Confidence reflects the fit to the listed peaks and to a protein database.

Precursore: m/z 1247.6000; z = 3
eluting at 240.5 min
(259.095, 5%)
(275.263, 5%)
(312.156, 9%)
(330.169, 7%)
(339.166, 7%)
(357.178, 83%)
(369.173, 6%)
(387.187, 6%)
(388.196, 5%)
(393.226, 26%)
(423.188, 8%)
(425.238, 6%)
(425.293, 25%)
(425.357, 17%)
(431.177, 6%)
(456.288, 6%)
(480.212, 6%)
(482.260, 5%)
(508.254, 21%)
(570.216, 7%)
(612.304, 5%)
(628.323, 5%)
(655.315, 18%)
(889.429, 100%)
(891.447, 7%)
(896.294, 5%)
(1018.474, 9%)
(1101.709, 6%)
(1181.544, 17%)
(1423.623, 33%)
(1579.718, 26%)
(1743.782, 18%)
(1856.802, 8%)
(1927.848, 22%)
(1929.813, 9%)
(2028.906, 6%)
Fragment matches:
mz,ion
393.226,y3
508.254,y4
655.315,y5
889.429,y7
1018.474,y8
1181.544,y9
1423.623,y12
1579.718,y14
1856.802,y16
1927.848,y17
357.178,b3
628.323,b6
339.166,b3-H2O
387.187,int(DLTG)
431.177,int(TAEE)
First choice: IQDLTGLDVSTAEELQVANYGVGGQYEPHFDFAR as its M+1 isotope
Certainty: very likely, 85%
Mods: none; Molecular formula: C166H247N43O56; Monoisotopic mass: 3738.7802 Da; Matched intensity: 69%; Backbone bonds with an ion: 12 of 33; Observed mass: 3739.778 Da (M+1 peak)

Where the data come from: The biological source of the sample is Homo sapiens. Protease used: trypsin. Spectra were acquired by HCD fragmentation.